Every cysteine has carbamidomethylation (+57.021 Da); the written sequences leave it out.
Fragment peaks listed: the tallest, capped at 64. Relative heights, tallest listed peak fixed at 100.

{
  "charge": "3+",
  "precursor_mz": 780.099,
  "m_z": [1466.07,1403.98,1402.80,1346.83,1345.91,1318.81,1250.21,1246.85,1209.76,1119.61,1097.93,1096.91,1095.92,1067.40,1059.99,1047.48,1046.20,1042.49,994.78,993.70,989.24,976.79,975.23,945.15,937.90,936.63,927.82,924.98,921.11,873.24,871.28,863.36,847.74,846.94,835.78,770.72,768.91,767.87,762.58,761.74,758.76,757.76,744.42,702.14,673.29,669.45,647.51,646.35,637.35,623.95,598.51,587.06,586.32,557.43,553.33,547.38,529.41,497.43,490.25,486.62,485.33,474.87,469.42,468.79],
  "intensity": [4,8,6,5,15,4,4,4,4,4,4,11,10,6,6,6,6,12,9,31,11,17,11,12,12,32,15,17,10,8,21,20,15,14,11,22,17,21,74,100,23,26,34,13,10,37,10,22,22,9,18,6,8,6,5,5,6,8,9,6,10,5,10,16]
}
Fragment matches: 485.33 -> y5 | 598.51 -> y6 | 669.45 -> y7 | 936.63 -> y10 | 993.70 -> y11 | 497.43 -> y11^2 | 846.94 -> y18^2 | 924.98 -> y20^2 | 1119.61 -> y24^2 | 490.25 -> b5 | 547.38 -> b6 | 646.35 -> b7 | 761.74 -> b8 | 1042.49 -> b11 | 1246.85 -> b13 | 623.95 -> b13^2 | 1345.91 -> b14 | 673.29 -> b14^2 | 1402.80 -> b15 | 702.14 -> b15^2 | 835.78 -> b18^2 | 871.28 -> b19^2 | 927.82 -> b20^2 | 1047.48 -> b23^2 | 1096.91 -> b24^2 | 529.41 -> b6-H2O | 647.51 -> b7 M+1 | 994.78 -> y11 M+1 | 1346.83 -> b14 M+1
Ranking: {"TFAAVGVDPAIM(+15.99)GVGPAVAIPAAVK": 0.99}
Molecular formula: C107H176N26O30S; Calculated monoisotopic mass: 2337.2766 Da; Matched intensity: 50%; Bond coverage: 14 of 24; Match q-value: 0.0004; Measured neutral mass: 2337.275 Da; Residues whose order the peaks leave open: F2-V5, P9-I11, M12-G13, P16-V18, P21-A23

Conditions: The origin of the sample is Populus tremula x Populus alba. The study asks whether poplar LYM2 paralogs and PcLYM2-2 splice variants are made as proteins and bind chitin. Leaf protein extracts of soil-grown grey poplar were enriched on chitin magnetic beads, and the pull-downs were separated by SDS-PAGE, digested in-gel and analysed by LC-MS/MS; there is no control group. Conditions of this sample: strain: INRA 717-1B4; material: leaf; extract: chitin bead affinity pull-down, SDS-PAGE gel slice in-gel tryptic digest. Protease for the digest: trypsin. Source instrument: LTQ Orbitrap Velos. Fragment m/z values are accurate only to about 0.5.